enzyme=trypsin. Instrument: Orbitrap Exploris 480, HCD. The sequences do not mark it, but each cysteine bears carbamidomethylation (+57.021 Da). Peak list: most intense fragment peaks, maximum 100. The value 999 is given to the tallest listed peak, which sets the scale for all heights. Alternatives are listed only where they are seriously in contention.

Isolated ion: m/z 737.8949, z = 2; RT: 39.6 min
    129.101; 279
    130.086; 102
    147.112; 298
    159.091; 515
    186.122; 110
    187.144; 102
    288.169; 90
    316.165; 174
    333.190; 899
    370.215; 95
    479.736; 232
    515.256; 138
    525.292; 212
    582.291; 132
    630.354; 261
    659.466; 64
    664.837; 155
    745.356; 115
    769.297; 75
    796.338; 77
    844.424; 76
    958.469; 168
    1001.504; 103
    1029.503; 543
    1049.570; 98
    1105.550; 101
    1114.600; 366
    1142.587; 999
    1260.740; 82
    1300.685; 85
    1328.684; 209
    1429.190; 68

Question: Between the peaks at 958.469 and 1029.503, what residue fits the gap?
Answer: A residue mass of 71.037, that of alanine (A), matches the observed gap of 71.034.

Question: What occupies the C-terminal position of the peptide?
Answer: K, that is, lysine.

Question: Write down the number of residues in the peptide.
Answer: The peptide has 12 residues.

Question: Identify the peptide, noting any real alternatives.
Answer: NVRPDYVNAIWK
Certainty: very strong

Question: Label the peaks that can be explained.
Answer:
147.112: y1
333.190: y2
1105.550: y9
370.215: b3
582.291: b5
745.356: b6
844.424: b7
958.469: b8
479.736: b8 2+
1029.503: b9
515.256: b9 2+
1142.587: b10
664.837: b11 2+
129.101: y1-H2O
130.086: y1-NH3
316.165: y2-NH3
186.122: a2
1001.504: a9
159.091: immonium W

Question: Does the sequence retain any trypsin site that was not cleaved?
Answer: None were missed.

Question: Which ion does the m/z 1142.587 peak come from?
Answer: That's b10 at m/z 1142.587, in other words the first 10 residues (NVRPDYVNAI), charge 1+.